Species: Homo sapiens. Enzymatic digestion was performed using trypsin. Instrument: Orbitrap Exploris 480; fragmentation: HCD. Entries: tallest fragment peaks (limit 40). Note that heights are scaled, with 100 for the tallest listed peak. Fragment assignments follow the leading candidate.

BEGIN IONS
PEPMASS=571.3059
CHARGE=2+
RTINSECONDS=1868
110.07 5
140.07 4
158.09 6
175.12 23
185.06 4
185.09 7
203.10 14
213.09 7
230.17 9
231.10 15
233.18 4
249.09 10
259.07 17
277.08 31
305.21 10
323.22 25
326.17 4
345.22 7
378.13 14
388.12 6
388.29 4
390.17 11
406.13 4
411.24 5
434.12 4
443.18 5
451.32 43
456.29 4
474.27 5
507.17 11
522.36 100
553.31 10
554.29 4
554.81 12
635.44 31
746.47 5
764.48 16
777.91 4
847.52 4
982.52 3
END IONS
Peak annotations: 451.32 [y1], 522.36 [y2], 635.44 [y3], 764.48 [y4], 231.10 [b2], 378.13 [b3], 507.17 [b4], 746.47 [y4-H2O], 847.52 [y5-CH4SO], 213.09 [b2-H2O], 443.18 [b4-CH4SO], 203.10 [a2], 249.09 [EM[+15.9949]-CO internal], 259.07 [EM[+15.9949]-H2O internal], 277.08 [EM[+15.9949] internal], 388.12 [EM[+15.9949]E-H2O internal], 390.17 [M[+15.9949]EI internal], 406.13 [EM[+15.9949]E internal], 305.21 [tag ion]
Suggested sequence: TEM[+15.9949]EIAK[+304.2071] 0.99
Monoisotopic mass: 1140.6021 Da | Intensity explained: 70% | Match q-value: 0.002 | Protein: Leiomodin-1 (LMOD1, P29536) | Precursor neutral mass: 1140.597 Da | Stretches of unproven order: T1-E2